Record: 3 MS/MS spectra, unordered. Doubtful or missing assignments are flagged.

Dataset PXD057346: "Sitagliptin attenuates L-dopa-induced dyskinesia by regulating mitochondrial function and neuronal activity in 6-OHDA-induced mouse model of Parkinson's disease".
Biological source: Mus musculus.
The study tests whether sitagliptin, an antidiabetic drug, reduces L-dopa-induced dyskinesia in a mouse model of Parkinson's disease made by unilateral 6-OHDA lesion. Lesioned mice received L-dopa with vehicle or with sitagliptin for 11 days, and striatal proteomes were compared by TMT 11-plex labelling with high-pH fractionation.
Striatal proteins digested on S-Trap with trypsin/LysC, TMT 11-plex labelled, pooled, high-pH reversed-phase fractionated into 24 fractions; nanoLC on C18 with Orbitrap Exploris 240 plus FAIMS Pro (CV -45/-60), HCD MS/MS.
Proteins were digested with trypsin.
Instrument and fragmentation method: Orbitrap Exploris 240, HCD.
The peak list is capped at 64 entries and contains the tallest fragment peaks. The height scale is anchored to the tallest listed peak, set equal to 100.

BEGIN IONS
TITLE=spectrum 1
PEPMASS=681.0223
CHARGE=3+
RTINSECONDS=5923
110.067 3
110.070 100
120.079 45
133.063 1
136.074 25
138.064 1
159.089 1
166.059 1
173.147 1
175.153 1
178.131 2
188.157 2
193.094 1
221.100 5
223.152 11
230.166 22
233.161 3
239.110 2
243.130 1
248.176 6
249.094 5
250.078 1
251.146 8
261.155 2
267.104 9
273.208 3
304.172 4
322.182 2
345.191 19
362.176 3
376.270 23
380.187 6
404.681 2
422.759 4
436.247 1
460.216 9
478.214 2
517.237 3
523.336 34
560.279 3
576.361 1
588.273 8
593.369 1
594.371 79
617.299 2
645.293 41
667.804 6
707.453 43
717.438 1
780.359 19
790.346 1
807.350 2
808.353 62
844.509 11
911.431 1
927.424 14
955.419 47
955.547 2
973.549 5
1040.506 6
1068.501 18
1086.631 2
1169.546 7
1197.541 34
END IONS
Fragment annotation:
  376.270 y1 +K(+229.16)
  523.336 y2 +F
  594.371 y3 +A
  707.453 y4 +L
  844.509 y5 +H
  422.759 y5 2+
  973.549 y6 +E
  1086.631 y7 +L
  345.191 b1 +(+229.16)-N(+0.98)
  460.216 b2 +N(+0.98)
  517.237 b3 +G
  588.273 b4 +A
  645.293 b5 +G
  808.353 b6 +Y
  955.419 b7 +F
  1068.501 b8 +L
  1197.541 b9 +E
  667.804 b10 2+ +H
  576.361 y3-H2O
  955.547 y6-H2O
  790.346 b6-H2O
  560.279 a4
  617.299 a5
  780.359 a6
  927.424 a7
  1040.506 a8
  1169.546 a9
  223.152 int. HL-CO
  233.161 int. FL-CO
  239.110 int. EH-CO
  243.130 int. LE
  249.094 int. EH-H2O
  251.146 int. HL
  261.155 int. FL
  267.104 int. EH
  322.182 int. HLA
  362.176 int. LEH-H2O
  380.187 int. LEH
  110.070 imm H
  120.079 imm F
  136.074 imm Y
  230.166 whole tag
Sequence: (+229.16)-N(+0.98)N(+0.98)GAGYFLEHLAFK(+229.16) (prob. 0.99)
Molecular formula: C90[13C]8H143N19[15N]2O26; Monoisotopic mass: 2040.0722 Da; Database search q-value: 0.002; Observed mass: 2040.045 Da

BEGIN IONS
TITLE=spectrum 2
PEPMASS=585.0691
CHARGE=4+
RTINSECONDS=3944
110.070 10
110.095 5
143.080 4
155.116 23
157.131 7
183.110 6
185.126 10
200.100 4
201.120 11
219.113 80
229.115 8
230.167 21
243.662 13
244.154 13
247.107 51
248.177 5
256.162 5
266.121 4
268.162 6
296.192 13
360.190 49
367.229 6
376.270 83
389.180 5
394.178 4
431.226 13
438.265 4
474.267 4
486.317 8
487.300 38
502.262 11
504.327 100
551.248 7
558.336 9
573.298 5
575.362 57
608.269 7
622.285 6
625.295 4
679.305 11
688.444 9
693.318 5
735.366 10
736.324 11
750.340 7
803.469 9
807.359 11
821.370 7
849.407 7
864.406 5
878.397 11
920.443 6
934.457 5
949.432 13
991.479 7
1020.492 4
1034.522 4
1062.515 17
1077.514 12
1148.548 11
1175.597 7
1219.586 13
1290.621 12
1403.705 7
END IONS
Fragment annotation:
  376.270 y1 +K(+229.16)
  504.327 y2 +Q
  575.362 y3 +A
  688.444 y4 +L
  803.469 y5 +D
  247.107 b2 +M(+15.99)V
  360.190 b3 +L
  431.226 b4 +A
  502.262 b5 +A
  573.298 b6 +A
  486.317 y2-H2O
  487.300 y2-NH3
  244.154 y2-NH3 2+
  558.336 y3-NH3
  183.110 b2-CH4SO
  296.192 b3-CH4SO
  367.229 b4-CH4SO
  438.265 b5-CH4SO
  219.113 a2
  474.267 a5
  143.080 int. AA
  157.131 int. LA-CO
  185.126 int. LA
  200.100 int. AQ
  201.120 int. VE-CO
  229.115 int. VE
  256.162 int. LAA
  266.121 int. HQ
  394.178 int. HQQ
  110.070 imm H
  230.167 whole tag
Sequence: M(+15.99)VLAAAGGVEHQQLLDLAQK(+229.16) (prob. 0.99)
Molecular formula: C99[13C]4H174N27[15N]O31S; Monoisotopic mass: 2336.2725 Da; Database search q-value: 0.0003; Observed mass: 2336.247 Da

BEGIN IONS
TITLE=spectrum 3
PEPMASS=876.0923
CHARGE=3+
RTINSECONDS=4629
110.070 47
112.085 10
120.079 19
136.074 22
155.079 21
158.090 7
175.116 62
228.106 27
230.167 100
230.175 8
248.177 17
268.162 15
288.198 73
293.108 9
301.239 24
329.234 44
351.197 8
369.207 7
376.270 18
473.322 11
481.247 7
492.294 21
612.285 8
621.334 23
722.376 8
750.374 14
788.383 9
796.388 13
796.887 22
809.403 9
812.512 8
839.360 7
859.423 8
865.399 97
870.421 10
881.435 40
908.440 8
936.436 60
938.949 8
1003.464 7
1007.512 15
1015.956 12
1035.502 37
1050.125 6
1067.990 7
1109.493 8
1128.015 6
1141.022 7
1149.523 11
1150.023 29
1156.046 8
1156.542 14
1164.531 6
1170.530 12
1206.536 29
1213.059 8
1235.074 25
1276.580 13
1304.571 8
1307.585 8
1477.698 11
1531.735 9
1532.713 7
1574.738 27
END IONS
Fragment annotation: no assignments
Sequence: no confident match
Observed mass: 2625.255 Da